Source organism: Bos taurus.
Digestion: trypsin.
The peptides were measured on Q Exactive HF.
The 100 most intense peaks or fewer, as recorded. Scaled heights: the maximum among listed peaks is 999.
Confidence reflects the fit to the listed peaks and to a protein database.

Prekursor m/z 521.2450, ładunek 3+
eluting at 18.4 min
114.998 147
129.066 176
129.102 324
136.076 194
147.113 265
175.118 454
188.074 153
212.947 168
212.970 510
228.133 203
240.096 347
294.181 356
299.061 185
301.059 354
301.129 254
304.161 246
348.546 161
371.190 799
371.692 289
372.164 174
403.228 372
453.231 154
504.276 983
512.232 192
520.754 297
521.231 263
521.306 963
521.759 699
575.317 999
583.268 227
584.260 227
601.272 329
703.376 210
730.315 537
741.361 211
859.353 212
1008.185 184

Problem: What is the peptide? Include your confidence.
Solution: YHAASAEEQATVER
Match confidence: 0.99

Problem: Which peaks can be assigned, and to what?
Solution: y1+ 175.118, y2+ 304.161, y3+ 403.228, y4+ 504.276, y5+ 575.317, y6+ 703.376, b2+ 301.129, b3+ 372.164, b6+ 601.272, b7+ 730.315, b8+ 859.353, imm(Y) 136.076